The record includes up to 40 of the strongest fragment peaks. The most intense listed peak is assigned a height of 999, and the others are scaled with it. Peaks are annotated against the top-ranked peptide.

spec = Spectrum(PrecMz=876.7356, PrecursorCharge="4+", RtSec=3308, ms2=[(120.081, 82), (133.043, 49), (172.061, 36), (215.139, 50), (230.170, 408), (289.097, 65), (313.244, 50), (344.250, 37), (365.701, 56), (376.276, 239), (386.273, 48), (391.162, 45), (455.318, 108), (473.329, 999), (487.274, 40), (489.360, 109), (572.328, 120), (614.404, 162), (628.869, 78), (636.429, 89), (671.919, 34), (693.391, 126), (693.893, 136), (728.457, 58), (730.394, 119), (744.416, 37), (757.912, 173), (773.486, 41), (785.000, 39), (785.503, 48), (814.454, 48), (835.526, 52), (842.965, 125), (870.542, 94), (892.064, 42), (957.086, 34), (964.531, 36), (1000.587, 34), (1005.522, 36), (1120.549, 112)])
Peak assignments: 120.08 -> imm. F, 133.04 -> imm. C(cam), 230.17 -> whole tag, 365.70 -> b_4 2+, 376.28 -> y_1, 391.16 -> int. FGAD, 489.36 -> y_2, 614.40 -> y_6 2+, 636.43 -> y_3, 671.92 -> y_7 2+, 728.46 -> y_8 2+, 730.39 -> b_4, 773.49 -> y_4, 785.00 -> y_9 2+, 785.50 -> y_9 2+ isotope, 835.53 -> y_10 2+, 870.54 -> y_5, 892.06 -> y_11 2+, 1005.52 -> b_7, 1120.55 -> b_8
Match: [+229.1629]-ASNK[+100.0160]FGADIC[+57.0215]QAELTIIDK[+229.1629]PHFIK[+229.1629], probability 0.85
Modifications: a TMT 6/10/11-plex tag on the N-terminus, succinylation on K4, carbamidomethylation on C10, a TMT 6/10/11-plex tag on K19 and a TMT 6/10/11-plex tag on K24; Chemical formula: C150[13C]12H258N35[15N]3O45S; Calculated monoisotopic mass: 3502.9103 Da; Precursor error: +0.9 ppm; Backbone bonds with an ion: 14 of 23; Protein: Titin (Ttn, A2ASS6); Residues: 4513-4536; Order not fixed by the main ion series: A1-K4, F5-A7, I9-E13

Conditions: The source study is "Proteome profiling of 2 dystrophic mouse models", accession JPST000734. Species of origin: Mus musculus. Enzyme used for proteolysis: trypsin. How were the spectra acquired? On Q Exactive, using HCD.